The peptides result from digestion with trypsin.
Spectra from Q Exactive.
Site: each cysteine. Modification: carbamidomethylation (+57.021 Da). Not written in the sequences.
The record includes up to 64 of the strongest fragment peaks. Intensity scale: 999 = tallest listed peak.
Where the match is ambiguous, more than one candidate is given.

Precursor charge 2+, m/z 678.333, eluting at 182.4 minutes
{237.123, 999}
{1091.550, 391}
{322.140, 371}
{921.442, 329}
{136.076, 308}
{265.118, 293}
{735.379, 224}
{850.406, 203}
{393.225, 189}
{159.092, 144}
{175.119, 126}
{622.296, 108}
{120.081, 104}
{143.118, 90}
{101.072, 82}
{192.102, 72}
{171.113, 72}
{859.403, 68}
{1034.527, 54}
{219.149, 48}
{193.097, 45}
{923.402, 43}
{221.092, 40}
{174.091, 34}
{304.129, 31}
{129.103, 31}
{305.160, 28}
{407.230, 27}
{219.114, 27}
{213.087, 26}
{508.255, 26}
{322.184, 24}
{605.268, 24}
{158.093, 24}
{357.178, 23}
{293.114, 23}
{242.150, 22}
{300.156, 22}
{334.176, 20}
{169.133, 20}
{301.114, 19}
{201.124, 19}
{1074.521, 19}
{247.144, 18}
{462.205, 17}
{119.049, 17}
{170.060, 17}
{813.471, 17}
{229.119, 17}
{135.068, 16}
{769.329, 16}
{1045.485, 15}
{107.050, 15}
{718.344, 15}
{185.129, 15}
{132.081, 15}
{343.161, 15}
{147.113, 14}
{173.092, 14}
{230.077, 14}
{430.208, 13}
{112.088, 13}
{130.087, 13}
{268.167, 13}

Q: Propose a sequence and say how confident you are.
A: TYGLADINDAFR
Reliability: very high, 99%

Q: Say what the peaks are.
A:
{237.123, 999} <a2>
{1091.550, 391} <y10>
{322.140, 371} <b3>
{921.442, 329} <y8>
{136.076, 308} <immonium Y>
{265.118, 293} <b2>
{735.379, 224} <y6>
{850.406, 203} <y7>
{393.225, 189} <y3>
{159.092, 144} <?>
{175.119, 126} <y1>
{622.296, 108} <y5>
{120.081, 104} <immonium F>
{143.118, 90} <int GL-CO>
{101.072, 82} <?>
{192.102, 72} <?>
{171.113, 72} <int GL>
{859.403, 68} <?>
{1034.527, 54} <y9>
{219.149, 48} <?>
{193.097, 45} <int YG-CO>
{923.402, 43} <?>
{221.092, 40} <int YG>
{174.091, 34} <?>
{304.129, 31} <b3-H2O>
{129.103, 31} <?>
{305.160, 28} <y2-NH3>
{407.230, 27} <?>
{219.114, 27} <int AF>
{213.087, 26} <?>
{508.255, 26} <y4>
{322.184, 24} <y2>
{605.268, 24} <y5-NH3>
{158.093, 24} <y1-NH3>
{357.178, 23} <int GLAD>
{293.114, 23} <?>
{242.150, 22} <int GLA>
{300.156, 22} <int LAD>
{334.176, 20} <int YGL>
{169.133, 20} <?>
{301.114, 19} <int NDA>
{201.124, 19} <int DI-CO>
{1074.521, 19} <y10-NH3>
{247.144, 18} <?>
{462.205, 17} <?>
{119.049, 17} <?>
{170.060, 17} <?>
{813.471, 17} <?>
{229.119, 17} <int DI>
{135.068, 16} <?>
{769.329, 16} <?>
{1045.485, 15} <?>
{107.050, 15} <?>
{718.344, 15} <?>
{185.129, 15} <int LA>
{132.081, 15} <?>
{343.161, 15} <int DIN>
{147.113, 14} <?>
{173.092, 14} <?>
{230.077, 14} <int ND>
{430.208, 13} <?>
{112.088, 13} <immonium R-NH3>
{130.087, 13} <?>
{268.167, 13} <?>